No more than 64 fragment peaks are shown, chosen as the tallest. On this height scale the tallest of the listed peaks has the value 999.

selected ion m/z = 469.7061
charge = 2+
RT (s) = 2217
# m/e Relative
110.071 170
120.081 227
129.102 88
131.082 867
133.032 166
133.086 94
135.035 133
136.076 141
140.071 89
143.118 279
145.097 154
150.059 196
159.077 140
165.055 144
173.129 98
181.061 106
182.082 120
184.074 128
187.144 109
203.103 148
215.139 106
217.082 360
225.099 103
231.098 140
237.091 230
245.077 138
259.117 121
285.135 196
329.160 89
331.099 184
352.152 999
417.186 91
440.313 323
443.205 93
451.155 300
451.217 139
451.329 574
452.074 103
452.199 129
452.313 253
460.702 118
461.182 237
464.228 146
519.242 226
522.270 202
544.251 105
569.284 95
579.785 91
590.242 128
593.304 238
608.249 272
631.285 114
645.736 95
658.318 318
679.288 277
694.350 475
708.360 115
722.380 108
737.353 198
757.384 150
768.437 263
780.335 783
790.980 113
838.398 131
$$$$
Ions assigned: 110.071 immonium H | 120.081 immonium F | 131.082 a2+ | 150.059 y1+ | 159.077 b2+ | 237.091 y2+ | 417.186 y8-H2O++ | 443.205 int AFHS | 460.702 p-H2O++ | 461.182 y4+ | 590.242 y5-H2O+ | 608.249 y5+ | 679.288 y6+ | 780.335 y7+
Peptide matches:
* SATAFHSSM (very strong)
Elemental formula: C39H59N11O14S; Precursor error: +1.4 ppm; Share of listed intensity explained: 29%; Protein match: Transcriptional enhancer factor TEF-3 (TEAD4, Q15561); Species: Homo sapiens; Observed mass: 937.398 Da

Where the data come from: organism=Homo sapiens. Sample details: material: primary tumor tissue (large intestine); clinical group: colorectal adenocarcinoma; extract: HLA class I peptides (W6/32 immunoprecipitation). Keep in mind that nobody digested this sample with a protease before measuring it. The data come from Orbitrap Ascend.